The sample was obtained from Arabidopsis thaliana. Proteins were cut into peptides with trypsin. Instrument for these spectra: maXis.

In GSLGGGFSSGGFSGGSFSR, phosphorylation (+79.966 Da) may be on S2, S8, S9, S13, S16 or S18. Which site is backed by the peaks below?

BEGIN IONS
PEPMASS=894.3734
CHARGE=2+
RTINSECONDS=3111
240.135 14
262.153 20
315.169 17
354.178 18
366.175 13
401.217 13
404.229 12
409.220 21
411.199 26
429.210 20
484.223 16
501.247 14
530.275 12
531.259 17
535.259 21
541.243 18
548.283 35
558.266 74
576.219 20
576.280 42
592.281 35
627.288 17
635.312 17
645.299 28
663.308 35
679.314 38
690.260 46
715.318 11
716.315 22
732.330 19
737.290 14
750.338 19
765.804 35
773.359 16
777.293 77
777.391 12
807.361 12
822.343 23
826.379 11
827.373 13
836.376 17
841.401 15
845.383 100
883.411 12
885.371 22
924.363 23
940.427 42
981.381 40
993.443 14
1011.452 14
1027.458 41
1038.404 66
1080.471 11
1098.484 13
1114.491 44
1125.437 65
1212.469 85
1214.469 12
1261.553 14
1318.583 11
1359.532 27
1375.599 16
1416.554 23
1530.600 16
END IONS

The peptide is GSLGGGFSSGGFSGGS[Phospho]FSR; the site is S16. Agreement with y2 at 262.153 and y3 at 409.220 is found for S16 but not for S18. On the basis of y4 at 576.219, y6 at 690.260 and b13 at 1098.484, the site that fits is S16, not S13. Ion(s) y6 at 690.260, y7 at 777.293 and y10 at 1038.404: match for S16, no match for S9.

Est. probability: 95%
Peak assignments: 240.135: b3-H2O; 262.153: y2; 315.169: b4; 354.178: b5-H2O; 401.217: a6; 409.220: y3; 411.199: b6-H2O; 429.210: b6; 535.259: y5-H3PO4; 548.283: a7; 558.266: b7-H2O; 576.219: y4; 576.280: b7; 592.281: y6-H3PO4; 635.312: a8; 645.299: b8-H2O; 663.308: b8; 679.314: y7-H3PO4; 690.260: y6; 732.330: b9-H2O; 737.290: y15^2; 750.338: b9; 765.804: y16^2; 773.359: y17-H3PO4^2; 777.293: y7; 807.361: b10; 822.343: y17^2; 826.379: y8-H3PO4; 845.383: precursor-H3PO4^2; 883.411: y9-H3PO4; 885.371: precursor-H2O^2; 924.363: y8; 940.427: y10-H3PO4; 981.381: y9; 993.443: b12-H2O; 1011.452: b12; 1027.458: y11-H3PO4; 1038.404: y10; 1080.471: b13-H2O; 1098.484: b13; 1114.491: y12-H3PO4; 1125.437: y11; 1212.469: y12; 1261.553: y13-H3PO4; 1318.583: y14-H3PO4; 1359.532: y13; 1375.599: y15-H3PO4; 1416.554: y14; 1530.600: y16